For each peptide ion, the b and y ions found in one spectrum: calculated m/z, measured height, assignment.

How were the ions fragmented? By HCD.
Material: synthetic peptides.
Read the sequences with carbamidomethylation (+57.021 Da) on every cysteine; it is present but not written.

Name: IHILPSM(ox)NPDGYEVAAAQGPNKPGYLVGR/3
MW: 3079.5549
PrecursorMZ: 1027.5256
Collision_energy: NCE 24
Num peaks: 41
175.119 2 y1
232.140 1 y2
251.150 35 b2
364.234 63 b3
477.318 52 b4
550.814 2 y10++
579.325 4 y11++
643.354 2 y12++
677.827 1 b12++
678.873 2 y13++
714.391 2 y14++
742.348 2 b13++
749.910 1 y15++
761.430 6 y7
799.444 1 y16++
808.439 2 b7
827.401 1 b15++
862.919 2 b16++
898.438 2 b17++
922.482 3 b8
962.467 1 b18++
974.008 6 y19++
1080.048 10 y21++
1100.621 3 y10
1134.561 2 b10
1137.069 4 y22++
1157.643 4 y11
1160.573 1 b22++
1210.587 1 y23++
1254.103 2 y24++
1285.701 2 y12
1302.629 100 y25++
1354.646 1 b12
1356.738 1 y13
1359.171 30 y26++
1375.684 1 b26++
1415.713 19 y27++
1427.775 1 y14
1498.812 1 y15
1947.008 1 y19
1980.948 1 b19

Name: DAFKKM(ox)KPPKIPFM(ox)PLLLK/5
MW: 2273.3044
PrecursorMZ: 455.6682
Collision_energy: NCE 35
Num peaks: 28
147.113 100 y1
187.071 19 b2
187.144 5 y3++
260.197 56 y2
292.213 16 y5++
334.140 3 b3
365.730 2 y6++
373.281 62 y3
396.558 2 b10+++
433.234 10 b7++
434.253 13 b11+++
438.274 5 y11+++
439.264 2 y7++
466.604 24 b12+++
481.760 3 b8++
486.365 11 y4
487.791 9 y8++
515.627 53 b13+++
562.335 7 y14+++
564.639 17 b14+++
583.418 52 y5
590.330 5 b5
594.334 9 b10++
650.876 13 b11++
730.453 2 y6
772.937 3 b13++
846.454 4 b14++
865.460 2 b7

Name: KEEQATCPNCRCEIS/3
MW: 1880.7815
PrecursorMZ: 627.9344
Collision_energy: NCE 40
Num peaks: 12
106.050 100 y1
219.134 17 y2
258.145 19 b2
344.169 23 b6++
387.187 32 b3
515.246 51 b4
586.283 59 b5
687.331 49 b6
824.339 41 y6
832.335 50 b13++
847.361 33 b7
1035.435 67 y8

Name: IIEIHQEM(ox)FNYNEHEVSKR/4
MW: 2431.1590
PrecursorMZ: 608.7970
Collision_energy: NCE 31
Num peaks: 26
175.119 34 y1
227.175 49 b2
303.214 3 y2
356.218 9 b3
378.212 31 y6++
390.246 19 y3
489.314 27 y4
499.754 17 y8++
581.286 18 y9++
618.357 39 y5
638.307 25 y10++
655.295 98 y15+++
692.990 43 y16+++
711.842 22 y11++
736.004 95 y17+++
753.356 18 b18+++
755.416 32 y6
773.699 100 y18+++
785.359 16 y12++
849.881 22 y13++
884.458 12 y7
913.910 34 y14++
982.439 26 y15++
998.501 14 y8
1038.981 5 y16++
1161.565 5 y9

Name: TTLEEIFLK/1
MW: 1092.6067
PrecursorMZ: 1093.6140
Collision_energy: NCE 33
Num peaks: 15
147.113 15 y1
203.103 8 b2
260.197 16 y2
316.187 8 b3
407.265 65 y3
445.229 42 b4
520.349 41 y4
574.272 100 b5
649.392 24 y5
687.356 53 b6
778.435 12 y6
834.424 23 b7
891.519 8 y7
947.508 7 b8
992.566 3 y8

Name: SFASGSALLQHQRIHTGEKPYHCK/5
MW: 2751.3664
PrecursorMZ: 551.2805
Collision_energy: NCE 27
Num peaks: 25
147.113 5 y1
235.108 75 b2
306.145 17 b3
307.143 8 y2
352.663 14 y5++
416.710 5 y6++
444.202 3 y3
551.947 27 y13+++
560.266 6 y9++
597.634 20 y14+++
640.320 11 y15+++
640.994 11 b18+++
678.015 45 y16+++
704.318 12 y5
715.709 43 y17+++
716.043 38 b20+++
739.388 37 y18+++
763.388 2 y12++
768.399 29 y19+++
787.406 100 y20+++
816.417 42 y21+++
817.432 15 b15++
834.436 3 b9
895.947 4 y14++
1016.518 4 y16++

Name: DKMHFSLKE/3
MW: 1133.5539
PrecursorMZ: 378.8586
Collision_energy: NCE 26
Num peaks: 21
148.060 100 y1
244.129 15 b2
256.618 42 b4++
276.155 63 y2
312.174 38 y5++
330.152 7 b5++
373.668 17 b6++
375.170 10 b3
380.703 35 y6++
389.239 23 y3
430.210 10 b7++
446.223 83 y7++
476.271 82 y4
494.258 7 b8++
510.271 22 y8++
512.229 88 b4
623.340 47 y5
659.297 7 b5
746.329 11 b6
760.399 10 y6
859.413 16 b7